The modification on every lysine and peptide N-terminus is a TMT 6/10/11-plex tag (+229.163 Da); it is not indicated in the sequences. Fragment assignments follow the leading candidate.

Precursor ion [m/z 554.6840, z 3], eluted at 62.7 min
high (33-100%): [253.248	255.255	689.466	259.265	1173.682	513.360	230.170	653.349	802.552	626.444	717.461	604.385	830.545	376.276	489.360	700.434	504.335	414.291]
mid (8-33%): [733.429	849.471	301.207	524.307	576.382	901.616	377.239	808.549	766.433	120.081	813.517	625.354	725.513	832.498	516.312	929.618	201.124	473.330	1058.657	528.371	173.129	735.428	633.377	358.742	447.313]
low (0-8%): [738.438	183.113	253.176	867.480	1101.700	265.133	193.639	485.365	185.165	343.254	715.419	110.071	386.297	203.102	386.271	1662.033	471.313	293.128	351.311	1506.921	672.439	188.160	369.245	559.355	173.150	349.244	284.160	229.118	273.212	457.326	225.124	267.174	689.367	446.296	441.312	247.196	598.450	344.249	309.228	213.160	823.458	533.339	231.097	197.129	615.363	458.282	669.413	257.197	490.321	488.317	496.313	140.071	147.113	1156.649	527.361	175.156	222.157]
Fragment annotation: 120.081 imm. F, 193.639 b1++, 230.170 whole tag, 267.174 b2++, 376.276 y1+, 377.239 y8+++, 386.271 b1+, 489.360 y2+, 516.312 b2-NH3+, 533.339 b2+, 576.382 a3+, 689.466 a4+, 700.434 b4-NH3+, 715.419 y4-H2O+, 717.461 b4+, 733.429 y4+, 802.552 a5+, 813.517 b5-NH3+, 830.545 b5+, 832.498 y5+, 901.616 a6+, 929.618 b6+, 1058.657 b7+, 1156.649 b8-NH3+, 1173.682 b8+, 1662.033 precursor+
First choice: RFALLVEDLK
Reliability: 99%
Precursor mass error: +1.2 ppm
Explained intensity: 42%
Observed mass: 1661.030 Da
Order not fixed by the main ion series: A3-L4

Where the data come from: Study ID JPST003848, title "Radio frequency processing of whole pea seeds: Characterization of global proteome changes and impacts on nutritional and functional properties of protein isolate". The sample originates from Lathyrus oleraceus subsp. oleraceus. Recorded for this sample: material: seed protein isolate. The digest was prepared with trypsin. Run on Q Exactive.